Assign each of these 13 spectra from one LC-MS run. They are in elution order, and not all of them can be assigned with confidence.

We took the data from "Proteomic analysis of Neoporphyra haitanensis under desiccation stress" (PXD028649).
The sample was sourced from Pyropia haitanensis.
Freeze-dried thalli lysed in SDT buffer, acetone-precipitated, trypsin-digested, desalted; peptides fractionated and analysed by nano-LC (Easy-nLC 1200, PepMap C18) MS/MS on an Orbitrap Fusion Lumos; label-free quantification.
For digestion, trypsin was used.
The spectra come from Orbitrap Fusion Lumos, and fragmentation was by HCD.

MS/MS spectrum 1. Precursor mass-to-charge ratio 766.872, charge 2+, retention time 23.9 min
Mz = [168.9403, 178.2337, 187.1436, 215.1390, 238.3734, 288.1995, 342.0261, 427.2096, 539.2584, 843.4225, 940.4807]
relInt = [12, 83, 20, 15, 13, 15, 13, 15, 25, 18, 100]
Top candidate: TIETM(+15.99)PPEEAELR selected as M+1 (90%)
Molecular formula: C64H106N16O25S | Backbone bonds with an ion: 4 of 12
Annotation:
- y2, 288.1995
- y7, 843.4225
- y8, 940.4807
- b2, 215.1390
- a2, 187.1436

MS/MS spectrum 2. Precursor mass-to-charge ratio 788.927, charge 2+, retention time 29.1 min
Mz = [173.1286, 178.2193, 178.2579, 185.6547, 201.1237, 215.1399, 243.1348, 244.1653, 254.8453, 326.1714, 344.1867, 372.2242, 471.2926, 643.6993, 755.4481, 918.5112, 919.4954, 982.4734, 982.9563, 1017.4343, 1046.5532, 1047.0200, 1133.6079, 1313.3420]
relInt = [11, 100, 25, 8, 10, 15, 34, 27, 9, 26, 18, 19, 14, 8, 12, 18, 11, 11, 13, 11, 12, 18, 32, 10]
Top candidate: LETVSQYNAVVGAPK selected as M+1 (99%)
Molecular formula: C70H114N18O23 | Backbone bonds with an ion: 9 of 14
Annotation:
- y2, 244.1653
- y4, 372.2242
- y5, 471.2926
- y8, 755.4481
- y9, 918.5112
- y10, 1046.5532
- y11, 1133.6079
- b2, 243.1348
- b3, 344.1867
- b3-H2O, 326.1714
- a2, 215.1399
- TV-CO internal, 173.1286
- TV internal, 201.1237

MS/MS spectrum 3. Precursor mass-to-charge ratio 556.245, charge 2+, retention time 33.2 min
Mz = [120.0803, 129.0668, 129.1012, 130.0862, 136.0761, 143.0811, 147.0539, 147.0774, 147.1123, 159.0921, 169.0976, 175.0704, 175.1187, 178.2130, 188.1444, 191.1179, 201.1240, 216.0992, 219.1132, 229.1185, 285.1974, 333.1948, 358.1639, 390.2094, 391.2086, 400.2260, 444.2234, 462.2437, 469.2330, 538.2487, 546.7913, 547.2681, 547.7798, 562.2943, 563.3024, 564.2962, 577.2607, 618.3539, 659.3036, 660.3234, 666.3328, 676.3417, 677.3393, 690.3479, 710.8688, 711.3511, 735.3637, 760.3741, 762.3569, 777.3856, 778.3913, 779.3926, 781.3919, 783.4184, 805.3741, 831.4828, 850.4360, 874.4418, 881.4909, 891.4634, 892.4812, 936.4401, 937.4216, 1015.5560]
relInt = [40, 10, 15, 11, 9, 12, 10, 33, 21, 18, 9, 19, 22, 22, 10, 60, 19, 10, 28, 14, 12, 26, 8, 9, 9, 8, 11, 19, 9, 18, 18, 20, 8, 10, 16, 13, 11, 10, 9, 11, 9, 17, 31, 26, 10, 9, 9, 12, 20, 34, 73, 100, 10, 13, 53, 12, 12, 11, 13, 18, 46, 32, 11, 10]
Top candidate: SSMDLDEWK selected as M+1 (99%)
Molecular formula: C47H71N11O18S | Backbone bonds with an ion: 7 of 8
Annotation:
- y1, 147.1123
- y2, 333.1948
- y3, 462.2437
- y4, 577.2607
- y5, 690.3479
- y6, 805.3741
- b2, 175.0704
- y1-H2O, 129.1012
- y1-NH3, 130.0862
- y3-H2O, 444.2234
- a2, 147.0774
- LDE internal, 358.1639
- immonium W, 159.0921

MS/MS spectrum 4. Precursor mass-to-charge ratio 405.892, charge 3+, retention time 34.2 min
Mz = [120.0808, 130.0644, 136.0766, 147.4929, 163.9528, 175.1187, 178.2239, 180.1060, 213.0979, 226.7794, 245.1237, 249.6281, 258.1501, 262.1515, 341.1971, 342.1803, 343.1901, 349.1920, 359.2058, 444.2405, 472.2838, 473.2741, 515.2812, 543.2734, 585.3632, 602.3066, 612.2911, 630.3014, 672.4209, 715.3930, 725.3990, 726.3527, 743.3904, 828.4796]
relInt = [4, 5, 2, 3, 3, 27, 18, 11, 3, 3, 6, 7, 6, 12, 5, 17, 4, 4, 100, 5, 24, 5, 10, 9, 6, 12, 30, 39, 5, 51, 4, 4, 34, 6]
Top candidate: REWASLLPSR selected as M+1 (90%)
Molecular formula: C54H87N17O15 | Backbone bonds with an ion: 6 of 9
Annotation:
- y1, 175.1187
- y2, 262.1515
- y3, 359.2058
- y3++, 180.1060
- y4, 472.2838
- y5, 585.3632
- b4, 543.2734
- b5, 630.3014
- b6, 743.3904
- y2-NH3, 245.1237
- y3-H2O, 341.1971
- y3-NH3, 342.1803
- b5-H2O, 612.2911
- b6-NH3, 726.3527
- a3, 444.2405
- a5, 602.3066
- a6, 715.3930

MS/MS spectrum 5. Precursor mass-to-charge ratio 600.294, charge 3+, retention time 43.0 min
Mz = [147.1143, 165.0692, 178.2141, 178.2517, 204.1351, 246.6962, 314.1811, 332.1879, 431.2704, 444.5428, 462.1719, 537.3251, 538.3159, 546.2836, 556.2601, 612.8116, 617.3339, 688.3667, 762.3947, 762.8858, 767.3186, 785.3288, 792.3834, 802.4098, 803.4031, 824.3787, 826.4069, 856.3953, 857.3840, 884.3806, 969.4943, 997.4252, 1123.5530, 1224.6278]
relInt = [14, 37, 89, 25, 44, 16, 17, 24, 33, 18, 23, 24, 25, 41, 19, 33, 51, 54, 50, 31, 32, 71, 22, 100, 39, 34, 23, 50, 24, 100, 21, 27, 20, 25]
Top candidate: no peptide assigned

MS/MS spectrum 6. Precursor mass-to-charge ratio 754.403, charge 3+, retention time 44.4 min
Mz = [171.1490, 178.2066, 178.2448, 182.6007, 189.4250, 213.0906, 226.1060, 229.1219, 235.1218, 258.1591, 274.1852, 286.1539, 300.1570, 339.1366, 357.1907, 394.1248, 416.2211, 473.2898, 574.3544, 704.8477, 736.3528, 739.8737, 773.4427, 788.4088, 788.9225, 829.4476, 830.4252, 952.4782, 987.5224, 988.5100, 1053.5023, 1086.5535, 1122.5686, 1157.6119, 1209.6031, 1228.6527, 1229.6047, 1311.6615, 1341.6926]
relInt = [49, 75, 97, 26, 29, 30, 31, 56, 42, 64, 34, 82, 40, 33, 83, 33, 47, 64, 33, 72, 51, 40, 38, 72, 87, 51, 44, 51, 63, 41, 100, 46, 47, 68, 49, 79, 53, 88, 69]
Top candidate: VWAVVEPHLAAQEGAIDGAVAR selected as M+2 (90%)
Molecular formula: C101H159N29O30 | Backbone bonds with an ion: 7 of 21
Annotation:
- y5, 473.2898
- y9, 829.4476
- y11, 1086.5535
- y14, 1341.6926
- y16++, 788.4088
- y20++, 987.5224
- b2, 286.1539
- b3, 357.1907
- a2, 258.1591
- AID internal, 300.1570

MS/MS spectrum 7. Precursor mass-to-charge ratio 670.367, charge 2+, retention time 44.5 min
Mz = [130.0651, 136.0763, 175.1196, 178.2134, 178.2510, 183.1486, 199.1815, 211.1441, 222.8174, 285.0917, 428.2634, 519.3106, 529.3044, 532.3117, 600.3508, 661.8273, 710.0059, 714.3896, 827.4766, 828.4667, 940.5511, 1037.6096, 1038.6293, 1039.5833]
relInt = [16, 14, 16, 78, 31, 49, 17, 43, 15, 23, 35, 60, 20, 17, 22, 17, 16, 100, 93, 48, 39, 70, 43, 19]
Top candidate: WDPLLNATPGVR selected as M+1 (99%)
Molecular formula: C61H95N17O17 | Backbone bonds with an ion: 8 of 11
Annotation:
- y1, 175.1196
- y4, 428.2634
- y5, 529.3044
- y6, 600.3508
- y7, 714.3896
- y8, 827.4766
- y9, 940.5511
- y10, 1037.6096
- y10++, 519.3106
- PL-CO internal, 183.1486
- PL internal, 211.1441

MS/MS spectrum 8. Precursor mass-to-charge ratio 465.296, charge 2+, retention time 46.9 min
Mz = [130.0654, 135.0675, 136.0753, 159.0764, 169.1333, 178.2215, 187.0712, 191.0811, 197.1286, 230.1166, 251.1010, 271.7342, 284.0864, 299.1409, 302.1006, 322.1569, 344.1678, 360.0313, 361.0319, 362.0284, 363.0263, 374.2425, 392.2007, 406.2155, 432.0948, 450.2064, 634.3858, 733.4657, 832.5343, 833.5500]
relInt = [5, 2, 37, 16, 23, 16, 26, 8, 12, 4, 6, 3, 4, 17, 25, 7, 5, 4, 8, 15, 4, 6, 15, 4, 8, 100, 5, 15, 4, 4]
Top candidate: PVVLFNLK (80%)
Annotation:
- y3, 374.2425
- y6, 733.4657
- y7, 832.5343
- b2, 197.1286
- a2, 169.1333

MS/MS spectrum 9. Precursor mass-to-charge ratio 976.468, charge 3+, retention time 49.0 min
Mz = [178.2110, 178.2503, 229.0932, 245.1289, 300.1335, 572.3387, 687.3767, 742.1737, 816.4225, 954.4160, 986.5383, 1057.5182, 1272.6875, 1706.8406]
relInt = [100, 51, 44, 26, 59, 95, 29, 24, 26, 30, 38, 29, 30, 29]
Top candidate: NNAIVGNIGHFDNEIDM(+15.99)AGLEDPASGIK (60%)
Annotation:
- y6, 572.3387
- y7, 687.3767
- y8, 816.4225
- y10, 986.5383
- b2, 229.0932
- b3, 300.1335

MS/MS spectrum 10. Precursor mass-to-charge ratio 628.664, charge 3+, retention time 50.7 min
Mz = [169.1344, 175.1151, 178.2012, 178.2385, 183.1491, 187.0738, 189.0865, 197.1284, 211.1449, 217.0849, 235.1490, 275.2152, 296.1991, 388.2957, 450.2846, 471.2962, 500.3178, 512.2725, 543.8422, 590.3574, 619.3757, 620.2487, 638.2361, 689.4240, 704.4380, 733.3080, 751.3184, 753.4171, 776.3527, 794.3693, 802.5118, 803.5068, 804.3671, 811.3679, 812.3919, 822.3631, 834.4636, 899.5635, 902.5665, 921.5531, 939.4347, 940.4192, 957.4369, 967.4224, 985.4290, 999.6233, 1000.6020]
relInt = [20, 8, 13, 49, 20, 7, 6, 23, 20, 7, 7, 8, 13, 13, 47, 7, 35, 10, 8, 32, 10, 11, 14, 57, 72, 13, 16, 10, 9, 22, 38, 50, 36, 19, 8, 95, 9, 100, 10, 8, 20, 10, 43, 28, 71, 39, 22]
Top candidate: ESGGLGDLAYPLVSDLKK with a sodium ion in place of a proton (+21.982 Da); the site is not settled (90%)
Annotation:
- y2, 275.2152
- y3, 388.2957
- y5, 590.3574
- y6, 689.4240
- y7, 802.5118
- y8, 899.5635
- y8++, 450.2846
- y16++, 834.4636
- b2, 217.0849
- b7, 638.2361
- b8, 751.3184
- b9, 822.3631
- b10, 985.4290
- b8-H2O, 733.3080
- b9-H2O, 804.3671
- b10-H2O, 967.4224
- a2, 189.0865
- a9, 794.3693
- a10, 957.4369
- PL-CO internal, 183.1491
- PL internal, 211.1449
- PLVSD internal, 512.2725

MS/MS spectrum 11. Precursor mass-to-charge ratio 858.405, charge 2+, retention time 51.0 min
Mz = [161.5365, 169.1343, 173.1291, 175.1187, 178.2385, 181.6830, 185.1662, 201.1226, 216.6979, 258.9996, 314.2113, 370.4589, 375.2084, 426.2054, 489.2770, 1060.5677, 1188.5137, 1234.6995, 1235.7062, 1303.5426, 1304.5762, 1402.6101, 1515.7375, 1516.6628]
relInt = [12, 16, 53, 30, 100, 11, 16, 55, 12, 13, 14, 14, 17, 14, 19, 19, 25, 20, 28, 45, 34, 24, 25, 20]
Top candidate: TVLVDEGDLDKEFDV + a sodium ion in place of a proton (+21.982 Da) (site open) (40%)
Annotation:
- y10, 1188.5137
- y11, 1303.5426
- y12, 1402.6101
- b2, 201.1226
- b3, 314.2113
- a2, 173.1291

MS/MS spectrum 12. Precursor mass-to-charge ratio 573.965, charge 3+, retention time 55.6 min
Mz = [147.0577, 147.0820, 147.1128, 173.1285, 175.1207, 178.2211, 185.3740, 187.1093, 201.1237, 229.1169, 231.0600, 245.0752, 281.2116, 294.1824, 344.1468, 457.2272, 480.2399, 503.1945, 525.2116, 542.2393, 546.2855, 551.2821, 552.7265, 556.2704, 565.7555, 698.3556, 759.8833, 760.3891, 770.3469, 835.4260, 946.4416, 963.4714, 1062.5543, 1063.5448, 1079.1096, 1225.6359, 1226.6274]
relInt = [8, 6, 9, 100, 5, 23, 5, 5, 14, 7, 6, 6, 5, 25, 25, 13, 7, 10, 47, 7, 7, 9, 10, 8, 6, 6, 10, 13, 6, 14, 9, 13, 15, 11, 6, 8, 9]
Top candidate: SIDDLLVQHFAADFK selected as M+1 (99%)
Molecular formula: C79H119N19O24 | Backbone bonds with an ion: 9 of 14
Annotation:
- y1, 147.1128
- y2, 294.1824
- y4, 480.2399
- y5, 551.2821
- y6, 698.3556
- y7, 835.4260
- y8, 963.4714
- y9, 1062.5543
- y13++, 759.8833
- b2, 201.1237
- y8-NH3, 946.4416
- a2, 173.1285
- ID internal, 229.1169
- DD internal, 231.0600
- IDD internal, 344.1468
- IDDL internal, 457.2272
- y13++ iso1, 760.3891

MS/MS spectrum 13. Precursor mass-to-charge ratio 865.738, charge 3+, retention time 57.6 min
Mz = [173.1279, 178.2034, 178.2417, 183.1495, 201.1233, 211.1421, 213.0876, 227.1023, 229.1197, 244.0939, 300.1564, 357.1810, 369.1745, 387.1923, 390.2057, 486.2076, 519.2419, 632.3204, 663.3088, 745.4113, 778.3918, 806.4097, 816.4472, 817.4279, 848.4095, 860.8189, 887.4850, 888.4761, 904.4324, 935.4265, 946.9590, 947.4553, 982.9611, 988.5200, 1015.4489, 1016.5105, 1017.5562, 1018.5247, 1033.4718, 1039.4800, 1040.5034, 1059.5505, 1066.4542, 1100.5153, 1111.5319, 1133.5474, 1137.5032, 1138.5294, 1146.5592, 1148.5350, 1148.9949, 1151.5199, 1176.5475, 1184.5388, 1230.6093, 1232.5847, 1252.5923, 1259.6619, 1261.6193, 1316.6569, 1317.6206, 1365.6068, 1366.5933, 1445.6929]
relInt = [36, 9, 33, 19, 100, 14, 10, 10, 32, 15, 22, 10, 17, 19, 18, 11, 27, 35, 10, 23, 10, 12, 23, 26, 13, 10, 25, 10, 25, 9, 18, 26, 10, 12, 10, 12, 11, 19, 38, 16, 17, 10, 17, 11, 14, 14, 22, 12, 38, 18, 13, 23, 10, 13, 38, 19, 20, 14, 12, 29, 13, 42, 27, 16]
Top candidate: DIASMNAPLSEVDPDMAAIIENEK and a sodium ion in place of a proton (+21.982 Da), position not fixed by the fragments (90%)
Annotation:
- y3, 390.2057
- y4, 519.2419
- y5, 632.3204
- y6, 745.4113
- y7, 816.4472
- y8, 887.4850
- y9, 1018.5247
- y10, 1133.5474
- y11, 1230.6093
- y17++, 946.9590
- y19++, 1039.4800
- y21++, 1148.5350
- b2, 229.1197
- b3, 300.1564
- b4, 387.1923
- b11, 1151.5199
- b13, 1365.6068
- b4-H2O, 369.1745
- a2, 201.1233
- DP internal, 213.0876
- EN internal, 244.0939
- IEN internal, 357.1810
- y17++ iso1, 947.4553